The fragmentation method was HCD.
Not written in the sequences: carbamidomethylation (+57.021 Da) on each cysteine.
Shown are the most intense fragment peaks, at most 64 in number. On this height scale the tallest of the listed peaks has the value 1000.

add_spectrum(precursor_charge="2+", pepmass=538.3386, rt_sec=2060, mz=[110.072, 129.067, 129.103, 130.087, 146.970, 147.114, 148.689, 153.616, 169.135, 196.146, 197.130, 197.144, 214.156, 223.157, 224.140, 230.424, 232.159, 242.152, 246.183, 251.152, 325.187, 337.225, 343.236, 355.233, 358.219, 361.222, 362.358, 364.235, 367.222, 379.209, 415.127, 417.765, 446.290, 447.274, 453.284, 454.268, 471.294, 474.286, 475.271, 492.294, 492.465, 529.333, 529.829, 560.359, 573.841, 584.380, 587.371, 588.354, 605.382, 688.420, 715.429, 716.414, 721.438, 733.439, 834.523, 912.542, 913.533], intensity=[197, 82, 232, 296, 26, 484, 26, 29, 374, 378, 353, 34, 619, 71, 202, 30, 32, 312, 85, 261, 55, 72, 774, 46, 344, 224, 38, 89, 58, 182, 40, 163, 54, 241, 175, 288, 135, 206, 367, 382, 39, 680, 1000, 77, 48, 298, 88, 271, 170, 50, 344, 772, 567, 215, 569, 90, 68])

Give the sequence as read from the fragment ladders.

At charge 2+, a precursor m/z of 538.3386 gives a neutral mass of 1074.663 Da.

y ions, from the C-terminus, starting at water plus a proton (19.018):
y1 147.114: +128.096 = K
y2 246.183: +99.069 = V
y3 343.236: +97.053 = P
y4 471.294: +128.058 = Q
y5 584.380: +113.086 = L/I
y6 721.438: +137.058 = H
y7 834.523: +113.085 = L/I
From the last y ion to the whole peptide (MH+): 241.15 = a gap (could be L/I + Q, in either order)

Beginning at a proton (1.007), read the b ions from the N-terminus:
b2 242.152: +241.145 = a gap (could be L/I + Q, in either order)
b3 355.233: +113.081 = L/I
b4 492.294: +137.061 = H
b5 605.382: +113.088 = L/I
b6 733.439: +128.057 = Q
What is left from the last b ion to MH+ less water: 324.22 = a gap (residues unknown)

That gives <241.145>LHLQPVK; these steps do not settle the rest. L = Leu or Ile.

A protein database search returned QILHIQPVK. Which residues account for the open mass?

241.145: QI, 241.143 by calculation
The whole peptide comes to 1074.655 Da, against 1074.663 measured.

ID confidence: 99%
Annotation: 529.83 parent-NH3(2+) | 343.24 y3 | 716.41 b6-NH3 | 529.33 parent-H2O(2+) | 214.16 a2 | 834.52 y7 | 721.44 y6 | 147.11 y1 | 492.29 b4 | 169.14 int(PV-CO) | 475.27 b4-NH3 | 197.13 int(PV) | 358.22 b6-H2O(2+) | 715.43 b6-H2O | 242.15 b2 | 584.38 y5 | 130.09 y1-NH3 | 454.27 y4-NH3 | 588.35 b5-NH3 | 251.15 int(LH) | 129.10 y1-H2O | 361.22 y6(2+) | 733.44 b6 | 474.29 b4-H2O | 224.14 b2-H2O | 110.07 H immonium | 379.21 int(HIQ) | 453.28 y4-H2O | 605.38 b5 | 417.77 y7(2+) | 471.29 y4 | 912.54 b8-NH3 | 364.24 int(ILH) | 587.37 b5-H2O | 246.18 y2 | 337.23 b3-H2O | 223.16 int(LH-CO) | 367.22 b6(2+) | 325.19 int(QPV) | 355.23 b3